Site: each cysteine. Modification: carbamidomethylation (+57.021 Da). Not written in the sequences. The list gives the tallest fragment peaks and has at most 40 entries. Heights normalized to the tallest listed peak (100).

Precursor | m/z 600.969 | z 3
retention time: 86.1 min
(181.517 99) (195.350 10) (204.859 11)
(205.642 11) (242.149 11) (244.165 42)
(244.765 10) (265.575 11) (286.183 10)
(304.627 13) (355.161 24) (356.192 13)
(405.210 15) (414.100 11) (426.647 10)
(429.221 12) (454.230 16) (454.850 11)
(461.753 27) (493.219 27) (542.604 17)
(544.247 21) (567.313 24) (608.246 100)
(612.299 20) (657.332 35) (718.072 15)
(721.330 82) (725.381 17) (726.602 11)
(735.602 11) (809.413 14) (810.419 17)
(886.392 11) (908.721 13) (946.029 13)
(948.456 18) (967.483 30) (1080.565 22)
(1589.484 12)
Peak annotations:
m/z 493.219: y(4)
m/z 608.246: y(5) +D
m/z 304.627: y(5)++
m/z 721.330: y(6) +L
m/z 948.456: y(8) +NL
m/z 612.299: b(6)
m/z 725.381: b(7) +L
m/z 967.483: b(9) +QN
m/z 1080.565: b(10) +L
m/z 429.221: y(4)-CH4SO
m/z 544.247: y(5)-CH4SO
m/z 657.332: y(6)-CH4SO
m/z 355.161: int PEQ
m/z 356.192: int LQN
m/z 454.230: int PEQV
m/z 567.313: int PEQVL
Rank 1: ASPEQVLQNLLDGNM(+15.99)R (prob. 90%)
Modifications: oxidation on M15
Elemental formula: C74H125N23O27S
Calculated mass: 1799.8836 Da
Explained intensity: 53%
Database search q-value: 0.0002
Order not shown by the fragments: A1-V6, G13-R16

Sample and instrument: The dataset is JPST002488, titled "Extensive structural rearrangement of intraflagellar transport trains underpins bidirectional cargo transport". The origin of the sample is Chlamydomonas reinhardtii. Sample conditions: strain: CC-4422 (dhc1b-3, mt+); genotype: dhc1b-3 temperature-sensitive dynein-2 heavy chain mutant; material: cilia; treatment: 34 °C for 10 hours, in situ DSSO cross-linking; medium: Tris-acetate-phosphate (TAP); extract: DSSO cross-linked peptides, size exclusion chromatography fraction; fraction: SEC C4. Peptides were generated by digestion with trypsin. Spectrometer: Orbitrap Eclipse.